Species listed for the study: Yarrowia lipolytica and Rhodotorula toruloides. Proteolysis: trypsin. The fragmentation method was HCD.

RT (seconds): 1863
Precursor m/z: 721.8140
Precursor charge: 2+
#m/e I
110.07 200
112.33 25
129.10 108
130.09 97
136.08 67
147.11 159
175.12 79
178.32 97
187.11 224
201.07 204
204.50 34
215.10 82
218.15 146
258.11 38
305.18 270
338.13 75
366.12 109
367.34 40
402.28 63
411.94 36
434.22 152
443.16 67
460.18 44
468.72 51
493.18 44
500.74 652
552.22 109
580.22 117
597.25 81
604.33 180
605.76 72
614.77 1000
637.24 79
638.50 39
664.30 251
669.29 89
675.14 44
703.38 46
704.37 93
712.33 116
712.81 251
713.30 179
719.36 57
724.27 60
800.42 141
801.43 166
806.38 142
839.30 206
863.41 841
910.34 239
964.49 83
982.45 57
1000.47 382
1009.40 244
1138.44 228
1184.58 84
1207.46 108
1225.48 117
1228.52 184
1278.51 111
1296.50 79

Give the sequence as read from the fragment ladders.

At charge 2+, a precursor m/z of 721.8140 gives a neutral mass of 1441.613 Da.

y series from the C-terminal end, starting value H2O + H+ (19.018):
y1 147.11: +128.09 = K
y2 218.15: +71.04 = A
y3 305.18: +87.03 = S
y4 434.22: +129.04 = E
y6 604.33: +170.11 = possibly A + V, or G + L/I (order not shown)
y7 719.36: +115.03 = D
y8 806.38: +87.02 = S
y9 863.41: +57.03 = G
y10 1000.47: +137.06 = H
y11 1228.52: +228.05 = C(+125.05)
What is left from the last y ion to MH+: 214.10 = possibly D + V (order not shown)

From a start of one proton (1.007), the b ions read from the N-terminal end:
b2 215.10: +214.09 = possibly D + V (order not shown)
b3 443.16: +228.06 = C(+125.05)
b4 580.22: +137.06 = H
b5 637.24: +57.02 = G
b6 724.27: +87.03 = S
b7 839.30: +115.03 = D
b8 910.34: +71.04 = A
b9 1009.40: +99.06 = V
b10 1138.44: +129.04 = E
b11 1225.48: +87.04 = S
b12 1296.50: +71.02 = A
Step from the last b ion to MH+ less water: 128.11 = K

Reading, N- to C-terminus: [214.09 Da]C[+125.0477]HGSDAVESAK (unresolved stretches are given as masses).

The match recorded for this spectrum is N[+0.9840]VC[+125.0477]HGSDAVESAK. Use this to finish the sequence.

N[+0.9840]V weighs 214.095, for the gap of 214.09.
The peptide's calculated mass is 1441.614 Da.

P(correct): 99%
Peaks accounted for:
614.77 → y11^2
863.41 → y9
500.74 → y10^2
1000.47 → y10
305.18 → y3
664.30 → y12^2
712.81 → precursor-H2O^2
1009.40 → b9
910.34 → b8
1138.44 → b10
187.11 → a2
839.30 → b7
110.07 → imm(H)
1228.52 → y11
604.33 → y6
713.30 → precursor-NH3^2
147.11 → y1
434.22 → y4
218.15 → y2
806.38 → y8
580.22 → b4
1225.48 → b11
1278.51 → b12-H2O
552.22 → a4
366.12 → int C[+125.0477]H
129.10 → y1-H2O
1207.46 → b11-H2O
130.09 → y1-NH3
215.10 → b2
637.24 → b5
1296.50 → b12
338.13 → int C[+125.0477]H-CO
605.76 → y11-H2O^2
443.16 → b3
724.27 → b6
719.36 → y7
982.45 → y10-H2O